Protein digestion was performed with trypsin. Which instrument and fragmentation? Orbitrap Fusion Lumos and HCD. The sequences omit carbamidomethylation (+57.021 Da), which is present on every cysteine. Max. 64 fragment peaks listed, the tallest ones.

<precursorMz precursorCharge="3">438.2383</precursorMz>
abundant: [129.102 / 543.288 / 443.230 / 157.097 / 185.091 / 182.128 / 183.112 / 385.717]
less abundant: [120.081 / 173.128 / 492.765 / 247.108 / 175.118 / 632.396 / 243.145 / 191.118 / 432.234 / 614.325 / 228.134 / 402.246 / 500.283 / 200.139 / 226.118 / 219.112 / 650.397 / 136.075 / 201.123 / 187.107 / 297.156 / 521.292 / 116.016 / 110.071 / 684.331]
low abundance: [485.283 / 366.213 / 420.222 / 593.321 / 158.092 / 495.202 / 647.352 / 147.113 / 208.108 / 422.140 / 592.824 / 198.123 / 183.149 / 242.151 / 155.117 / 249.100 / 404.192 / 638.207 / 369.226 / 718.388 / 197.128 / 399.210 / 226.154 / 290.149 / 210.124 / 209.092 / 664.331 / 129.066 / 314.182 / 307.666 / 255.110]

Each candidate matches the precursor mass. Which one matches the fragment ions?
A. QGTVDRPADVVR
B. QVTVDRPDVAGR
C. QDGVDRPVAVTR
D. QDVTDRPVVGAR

B

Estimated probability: 0.99
Fragment annotation: 443.230 y8²⁺; 385.717 y7²⁺; 492.765 y9²⁺; 175.118 y1; 432.234 precursor-H2O³⁺; 614.325 y6; 228.134 b2; 402.246 y4; 200.139 a2; 593.321 y11²⁺ iso1; 158.092 y1-NH3; 592.824 y11²⁺; 210.124 b2-H2O; 307.666 y6²⁺